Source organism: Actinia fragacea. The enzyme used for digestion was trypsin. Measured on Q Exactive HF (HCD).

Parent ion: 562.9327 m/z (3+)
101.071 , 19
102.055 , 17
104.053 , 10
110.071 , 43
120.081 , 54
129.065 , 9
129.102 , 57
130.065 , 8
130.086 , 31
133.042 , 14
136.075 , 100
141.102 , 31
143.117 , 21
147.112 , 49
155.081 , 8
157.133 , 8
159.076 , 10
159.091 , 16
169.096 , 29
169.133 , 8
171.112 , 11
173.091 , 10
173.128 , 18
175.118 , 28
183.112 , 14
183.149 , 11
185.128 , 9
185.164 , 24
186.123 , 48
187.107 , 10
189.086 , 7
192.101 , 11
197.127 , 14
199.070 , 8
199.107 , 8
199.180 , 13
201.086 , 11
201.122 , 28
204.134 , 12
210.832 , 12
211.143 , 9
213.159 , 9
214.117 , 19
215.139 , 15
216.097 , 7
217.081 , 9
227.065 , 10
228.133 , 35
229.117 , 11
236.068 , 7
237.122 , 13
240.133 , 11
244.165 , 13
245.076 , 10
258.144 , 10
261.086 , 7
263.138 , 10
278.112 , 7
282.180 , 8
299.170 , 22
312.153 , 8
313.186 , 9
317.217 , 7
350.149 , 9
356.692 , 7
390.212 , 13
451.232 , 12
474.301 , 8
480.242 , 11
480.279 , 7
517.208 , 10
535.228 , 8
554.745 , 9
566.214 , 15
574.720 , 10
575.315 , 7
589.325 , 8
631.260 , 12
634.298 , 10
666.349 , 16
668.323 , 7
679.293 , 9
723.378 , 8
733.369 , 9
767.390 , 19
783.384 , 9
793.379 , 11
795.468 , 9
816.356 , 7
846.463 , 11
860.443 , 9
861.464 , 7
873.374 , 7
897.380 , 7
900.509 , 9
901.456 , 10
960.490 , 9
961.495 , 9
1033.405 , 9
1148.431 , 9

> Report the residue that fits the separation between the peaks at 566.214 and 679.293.
They sit 113.079 apart, and that matches leucine or isoleucine (L/I) (residue mass 113.084).

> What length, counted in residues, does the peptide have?
It has 14 residues.

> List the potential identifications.
1) NVVILDC(cam)GHIC(cam)AC(cam)R (prob. 99%)

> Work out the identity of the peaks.
immonium H 110.071, immonium C(cam) 133.042, y1 175.118, a2 186.123, b2 214.117, b3 313.186, y8++ 517.208, y4 566.214, y9++ 574.720, y10++ 631.260, y5 679.293, y6 816.356, y7 873.374, y8 1033.405, y9 1148.431